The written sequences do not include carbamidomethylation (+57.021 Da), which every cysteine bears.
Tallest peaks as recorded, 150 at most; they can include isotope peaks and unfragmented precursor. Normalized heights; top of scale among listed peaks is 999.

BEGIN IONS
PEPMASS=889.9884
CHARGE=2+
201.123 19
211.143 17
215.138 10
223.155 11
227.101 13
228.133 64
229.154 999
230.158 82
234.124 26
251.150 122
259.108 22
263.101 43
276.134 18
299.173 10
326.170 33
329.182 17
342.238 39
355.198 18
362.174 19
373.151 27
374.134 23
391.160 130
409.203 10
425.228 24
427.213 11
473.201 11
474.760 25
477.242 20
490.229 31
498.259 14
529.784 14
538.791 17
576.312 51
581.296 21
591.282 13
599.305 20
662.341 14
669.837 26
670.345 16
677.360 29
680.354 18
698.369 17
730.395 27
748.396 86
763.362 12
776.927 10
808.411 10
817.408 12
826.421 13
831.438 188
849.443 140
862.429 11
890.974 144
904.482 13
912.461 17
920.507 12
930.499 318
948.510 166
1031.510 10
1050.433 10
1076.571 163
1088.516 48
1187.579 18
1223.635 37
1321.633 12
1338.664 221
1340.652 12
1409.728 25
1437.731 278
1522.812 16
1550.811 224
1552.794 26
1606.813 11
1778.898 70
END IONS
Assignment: LHPEVTATVQFDVIPL, probability 99%
Molecular formula: C83H131N19O24 | Theoretical neutral mass: 1777.9614 Da | Error: +0.5 ppm | Backbone bonds with an ion: 12 of 15 | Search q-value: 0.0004 | From protein: Large ribosomal subunit protein bL9 (rplI, B1XN09) | Observed mass: 1777.962 Da | Residues whose order the peaks leave open: L1-H2, P3-E4, P15-L16
Ions assigned: 229.15 (y2), 342.24 (y3), 251.15 (b2), 477.24 (b4), 576.31 (b5), 677.36 (b6), 748.40 (b7), 849.44 (b8), 425.23 (b8++), 948.51 (b9), 474.76 (b9++), 1076.57 (b10), 538.79 (b10++), 1223.64 (b11), 1338.66 (b12), 669.84 (b12++), 1437.73 (b13), 1550.81 (b14), 211.14 (y2-H2O), 831.44 (b8-H2O), 930.50 (b9-H2O), 529.78 (b10-H2O++), 1321.63 (b12-NH3), 223.16 (a2), 1522.81 (a14), 201.12 (internal VT), 227.10 (internal PE), 228.13 (internal VQ), 263.10 (internal FD), 276.13 (internal QF), 326.17 (internal PEV), 329.18 (internal TVQ), 391.16 (internal QFD), 490.23 (internal VQFD), 599.31 (internal PEVTAT), 230.16 (y2 M+1)

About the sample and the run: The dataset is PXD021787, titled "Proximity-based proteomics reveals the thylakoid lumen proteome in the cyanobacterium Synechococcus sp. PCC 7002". The study's record names Synechococcus sp. and Picosynechococcus sp. PCC 7002. Experimental condition: strain: PCC 7002; material: cells; medium: A+ medium, 37 °C, continuous light; treatment: biotin-phenol 2.5 mM 30 min then H2O2 10 mM 1 min (APEX2 labelling); extract: streptavidin enrichment of biotinylated proteins, on-bead trypsin digest. Digestion was done with trypsin. Acquisition was done on Q Exactive HF-X. Fragments with a clear isotope pattern were recalculated as singly charged ions.